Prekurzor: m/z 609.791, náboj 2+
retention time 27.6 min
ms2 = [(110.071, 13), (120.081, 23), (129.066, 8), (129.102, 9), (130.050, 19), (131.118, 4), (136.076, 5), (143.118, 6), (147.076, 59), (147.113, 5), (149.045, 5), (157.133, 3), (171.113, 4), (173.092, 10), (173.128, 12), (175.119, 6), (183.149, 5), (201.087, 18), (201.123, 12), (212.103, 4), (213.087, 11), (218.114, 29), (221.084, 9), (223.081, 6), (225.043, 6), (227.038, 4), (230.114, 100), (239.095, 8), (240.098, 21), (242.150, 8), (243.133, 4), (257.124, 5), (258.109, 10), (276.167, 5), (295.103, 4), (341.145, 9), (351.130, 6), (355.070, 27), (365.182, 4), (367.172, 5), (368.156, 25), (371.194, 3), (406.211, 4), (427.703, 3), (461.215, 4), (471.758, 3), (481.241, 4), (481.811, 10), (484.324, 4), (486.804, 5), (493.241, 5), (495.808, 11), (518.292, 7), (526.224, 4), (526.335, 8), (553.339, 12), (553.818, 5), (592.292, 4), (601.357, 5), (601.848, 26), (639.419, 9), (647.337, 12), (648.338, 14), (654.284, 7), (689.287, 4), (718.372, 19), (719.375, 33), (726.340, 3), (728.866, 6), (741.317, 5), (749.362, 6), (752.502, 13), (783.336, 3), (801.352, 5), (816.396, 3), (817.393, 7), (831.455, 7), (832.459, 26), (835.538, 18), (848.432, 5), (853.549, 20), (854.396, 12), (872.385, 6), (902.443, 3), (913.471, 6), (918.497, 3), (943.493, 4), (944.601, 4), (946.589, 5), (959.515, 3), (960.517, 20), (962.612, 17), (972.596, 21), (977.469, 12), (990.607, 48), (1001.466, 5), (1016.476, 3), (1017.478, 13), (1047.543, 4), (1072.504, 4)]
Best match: QQTNPSPTFAQ
Probability correct: 0.50
Neutral mass: 1217.567 Da
Matched peaks: imm(F) 120.081 | y1-H2O 129.066 | y1-NH3 130.050 | y1 147.076 | y2-NH3 201.087 | y2 218.114 | b2-NH3 240.098 | b2 257.124 | b3-NH3 341.145 | y3 365.182 | b8 854.396 | b9 1001.466 | b10 1072.504

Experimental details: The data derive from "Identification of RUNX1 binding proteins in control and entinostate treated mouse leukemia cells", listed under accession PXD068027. This sample is of Mus musculus origin. Nuclear lysate anti-RUNX1 immunoprecipitation; chloroform/methanol cleanup, DTT/iodoacetamide, trypsin digestion, C18 cleanup; nano-LC C18 50 cm, 155 min gradient. Recorded for this sample: strain: CM+ leukemia cells (Cbfb+/56M, Mx1-Cre+), mixed C57BL/6;129S background; material: leukemia cells, nuclear lysate; health: acute myeloid leukemia; treatment: vehicle (DMSO); time: 24 h; extract: anti-RUNX1 immunoprecipitation. Digestion: trypsin. The instrument in this experiment was Orbitrap Fusion Lumos; ions were fragmented by HCD.